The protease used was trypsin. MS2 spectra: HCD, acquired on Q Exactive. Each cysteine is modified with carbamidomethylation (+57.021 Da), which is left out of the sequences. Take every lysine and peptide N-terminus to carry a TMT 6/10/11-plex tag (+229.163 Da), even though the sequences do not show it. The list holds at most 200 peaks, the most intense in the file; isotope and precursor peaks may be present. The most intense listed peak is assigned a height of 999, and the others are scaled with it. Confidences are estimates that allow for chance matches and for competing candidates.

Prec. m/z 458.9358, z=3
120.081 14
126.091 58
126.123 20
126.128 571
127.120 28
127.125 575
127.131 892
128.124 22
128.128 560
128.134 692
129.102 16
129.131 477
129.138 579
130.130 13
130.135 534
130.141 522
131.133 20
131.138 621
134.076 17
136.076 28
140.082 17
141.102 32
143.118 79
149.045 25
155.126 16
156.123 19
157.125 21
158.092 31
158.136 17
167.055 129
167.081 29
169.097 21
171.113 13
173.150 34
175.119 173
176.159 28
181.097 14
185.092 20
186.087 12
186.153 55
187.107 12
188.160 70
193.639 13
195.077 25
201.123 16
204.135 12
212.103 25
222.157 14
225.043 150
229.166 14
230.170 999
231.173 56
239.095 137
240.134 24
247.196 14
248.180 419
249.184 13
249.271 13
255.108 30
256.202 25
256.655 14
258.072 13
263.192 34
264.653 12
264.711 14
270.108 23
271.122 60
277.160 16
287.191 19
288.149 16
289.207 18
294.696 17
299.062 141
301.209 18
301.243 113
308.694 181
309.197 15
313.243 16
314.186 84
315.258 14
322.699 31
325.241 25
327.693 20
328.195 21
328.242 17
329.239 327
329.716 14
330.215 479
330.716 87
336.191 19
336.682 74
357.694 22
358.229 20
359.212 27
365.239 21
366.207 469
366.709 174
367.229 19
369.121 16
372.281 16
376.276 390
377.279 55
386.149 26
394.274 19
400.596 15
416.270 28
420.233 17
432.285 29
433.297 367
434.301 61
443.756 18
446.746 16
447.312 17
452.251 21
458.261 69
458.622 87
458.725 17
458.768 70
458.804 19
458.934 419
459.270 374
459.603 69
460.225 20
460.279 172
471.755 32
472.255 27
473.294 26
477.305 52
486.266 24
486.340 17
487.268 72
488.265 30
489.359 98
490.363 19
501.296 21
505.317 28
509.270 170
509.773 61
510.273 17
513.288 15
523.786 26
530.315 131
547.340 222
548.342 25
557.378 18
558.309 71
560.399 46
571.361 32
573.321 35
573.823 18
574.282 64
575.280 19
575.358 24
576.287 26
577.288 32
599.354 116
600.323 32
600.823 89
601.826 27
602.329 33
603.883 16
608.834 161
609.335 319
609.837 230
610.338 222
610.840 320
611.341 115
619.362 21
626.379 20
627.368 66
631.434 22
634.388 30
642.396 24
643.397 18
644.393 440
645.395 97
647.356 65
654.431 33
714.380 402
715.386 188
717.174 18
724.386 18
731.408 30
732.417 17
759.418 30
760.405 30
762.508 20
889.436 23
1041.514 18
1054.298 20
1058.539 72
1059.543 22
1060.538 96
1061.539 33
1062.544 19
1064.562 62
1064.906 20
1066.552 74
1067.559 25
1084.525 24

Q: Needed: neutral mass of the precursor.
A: It comes to 1373.786 Da, via (m/z − 1.00728) × 3.

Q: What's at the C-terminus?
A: K, that is, lysine.

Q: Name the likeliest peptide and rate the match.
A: VMRDPNGK (0.99)

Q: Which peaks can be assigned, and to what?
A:
126.123  reporter ion
126.128  reporter ion
127.120  reporter ion
127.125  reporter ion
127.131  reporter ion
128.124  reporter ion
128.128  reporter ion
128.134  reporter ion
129.131  reporter ion
129.138  reporter ion
130.130  reporter ion
130.135  reporter ion
130.141  reporter ion
131.133  reporter ion
131.138  reporter ion
230.170  cleaved tag
231.173  cleaved tag M+1
301.243  a1
308.694  b3++
309.197  b3++ M+1
314.186  y4-NH3++
322.699  y4++
329.239  b1
357.694  b4-NH3++
366.207  b4++
366.709  b4++ M+1
376.276  y1
377.279  y1 M+1
416.270  y2-NH3
432.285  a2
433.297  y2
434.301  y2 M+1
458.934  parent+++
459.270  parent+++ M+1
459.603  parent+++ M+2
471.755  b6++
472.255  b6++ M+1
523.786  y7++
530.315  y3-NH3
547.340  y3
548.342  y3 M+1
599.354  b3-NH3
626.379  y4-H2O
627.368  y4-NH3
644.393  y4
645.395  y4 M+1
714.380  b4-NH3
715.386  b4-NH3 M+1
731.408  b4
732.417  b4 M+1
759.418  y5